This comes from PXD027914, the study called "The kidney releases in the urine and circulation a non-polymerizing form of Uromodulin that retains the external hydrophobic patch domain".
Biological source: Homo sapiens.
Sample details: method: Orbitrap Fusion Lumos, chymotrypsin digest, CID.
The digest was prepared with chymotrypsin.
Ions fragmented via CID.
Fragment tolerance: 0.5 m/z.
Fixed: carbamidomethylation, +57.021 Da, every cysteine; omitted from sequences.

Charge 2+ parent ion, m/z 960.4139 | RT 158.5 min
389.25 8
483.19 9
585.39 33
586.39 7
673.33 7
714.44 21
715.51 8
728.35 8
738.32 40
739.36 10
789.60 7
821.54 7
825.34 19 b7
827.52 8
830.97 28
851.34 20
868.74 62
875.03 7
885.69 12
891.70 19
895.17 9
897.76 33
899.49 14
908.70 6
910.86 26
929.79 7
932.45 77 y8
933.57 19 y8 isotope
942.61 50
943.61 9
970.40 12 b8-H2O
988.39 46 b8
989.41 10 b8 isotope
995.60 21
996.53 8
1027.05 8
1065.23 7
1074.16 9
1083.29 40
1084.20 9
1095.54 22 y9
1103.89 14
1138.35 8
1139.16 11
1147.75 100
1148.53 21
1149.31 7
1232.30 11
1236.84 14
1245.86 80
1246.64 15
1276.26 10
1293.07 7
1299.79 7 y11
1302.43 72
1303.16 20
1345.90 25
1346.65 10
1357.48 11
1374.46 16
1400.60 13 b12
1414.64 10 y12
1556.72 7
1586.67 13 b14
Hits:
1. TCMIN(+0.98)GFYPSDISVEW (prob. 85%)
Calculated mass: 1918.8117 Da
Precursor mass error: +0.8 ppm
Intensity explained: 19%
Backbone bonds with an ion: 6 of 15
Measured neutral mass: 1918.813 Da